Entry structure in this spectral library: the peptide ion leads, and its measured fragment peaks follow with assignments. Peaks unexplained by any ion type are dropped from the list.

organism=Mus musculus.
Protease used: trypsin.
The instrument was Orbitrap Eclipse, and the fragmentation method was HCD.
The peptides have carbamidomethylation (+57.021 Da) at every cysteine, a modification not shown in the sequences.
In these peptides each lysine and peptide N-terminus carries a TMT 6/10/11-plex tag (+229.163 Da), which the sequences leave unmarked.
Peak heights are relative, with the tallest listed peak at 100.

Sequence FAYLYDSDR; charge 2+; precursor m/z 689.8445
(120.081, 10) = immonium F, (136.076, 28) = immonium Y, (158.092, 12) = y1-NH3,
(175.119, 60) = y1, (230.170, 100) = tag ion, (235.108, 8) = AY internal,
(249.160, 10) = YL-CO internal, (273.119, 9) = y2-NH3, (277.155, 6) = YL internal,
(349.243, 16) = a1, (360.151, 6) = y3-NH3, (377.178, 49) = y3,
(377.238, 27) = b1, (420.280, 10) = a2, (448.275, 38) = b2,
(583.343, 13) = a3, (611.338, 42) = b3, (724.422, 22) = b4,
(931.414, 6) = y7, (1002.449, 9) = y8, (1002.513, 9) = b6
How sure: near certain, 99%

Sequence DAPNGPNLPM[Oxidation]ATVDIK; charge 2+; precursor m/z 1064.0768
(212.103, 10) = PN internal, (230.170, 100) = tag ion, (269.124, 7) = PNG internal,
(317.202, 6) = a1, (345.197, 57) = b1, (376.275, 37) = y1,
(388.239, 26) = a2, (416.233, 33) = b2, (489.359, 38) = y2,
(513.286, 5) = b3, (599.334, 6) = a4, (604.386, 9) = y3,
(627.328, 11) = b4, (684.350, 10) = b5, (703.454, 5) = y4,
(867.450, 6) = a7, (875.537, 5) = y6, (895.444, 15) = b7,
(1055.624, 6) = y8-CH4SO
How sure: near certain, 99%

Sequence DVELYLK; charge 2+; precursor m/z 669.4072
(136.076, 9) = immonium Y, (230.170, 100) = tag ion, (345.197, 58) = b1,
(376.276, 44) = y1, (416.271, 15) = a2, (444.266, 18) = b2,
(489.360, 28) = y2, (545.313, 15) = a3, (573.308, 70) = b3,
(652.423, 25) = y3, (658.397, 12) = a4, (686.392, 50) = b4,
(765.507, 15) = y4, (821.460, 13) = a5, (849.455, 40) = b5,
(894.550, 12) = y5, (962.539, 13) = b6, (993.618, 13) = y6
How sure: near certain, 99%

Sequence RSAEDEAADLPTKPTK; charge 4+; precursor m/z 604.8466
(230.170, 100) = tag ion, (337.195, 10) = b4^2, (376.276, 39) = y1,
(394.709, 69) = b5^2, (459.230, 33) = b6^2, (466.321, 10) = y4^2,
(477.323, 12) = y2, (494.749, 18) = b7^2, (516.845, 14) = y5^2,
(527.314, 10) = b3-NH3, (530.267, 10) = b8^2, (556.365, 15) = y3-H2O,
(565.371, 38) = y6^2, (574.376, 72) = y3, (587.780, 64) = b9^2,
(621.913, 15) = y7^2, (656.356, 7) = b4-NH3, (673.376, 9) = b4,
(771.383, 14) = b5-NH3, (788.410, 20) = b5, (900.425, 9) = b6-NH3,
(917.452, 12) = b6, (1157.528, 7) = b9-NH3, (1174.553, 42) = b9
How sure: near certain, 99%

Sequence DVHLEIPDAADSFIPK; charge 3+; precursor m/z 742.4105
(110.071, 11) = immonium H, (120.081, 10) = immonium F, (185.092, 4) = PD-CO internal,
(213.087, 15) = PD internal, (230.170, 29) = tag ion, (237.168, 3) = y2^2,
(284.124, 18) = PDA internal, (291.166, 23) = b3^2, (345.197, 14) = b1,
(347.708, 11) = b4^2, (355.161, 6) = PDAA internal, (376.276, 24) = y1,
(412.229, 32) = b5^2, (416.270, 5) = a2, (444.265, 23) = b2,
(468.771, 7) = b6^2, (469.272, 7) = b6^2 13C, (470.188, 10) = PDAAD internal,
(473.328, 100) = y2, (553.329, 5) = a3, (557.220, 3) = PDAADS internal,
(581.324, 36) = b3, (586.412, 8) = y3, (694.408, 13) = b4,
(795.456, 3) = a5, (823.450, 33) = b5, (908.539, 3) = a6,
(909.542, 3) = a6 13C, (936.534, 17) = b6
How sure: near certain, 99%

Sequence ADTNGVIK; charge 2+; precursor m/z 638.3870
(230.170, 100) = tag ion, (273.212, 15) = a1, (301.207, 10) = b1,
(376.276, 34) = y1, (416.234, 17) = b2, (489.360, 9) = y2,
(631.325, 5) = b4, (688.347, 12) = b5, (759.420, 9) = a6,
(787.415, 10) = b6, (860.541, 4) = y6, (900.500, 5) = b7
How sure: near certain, 99%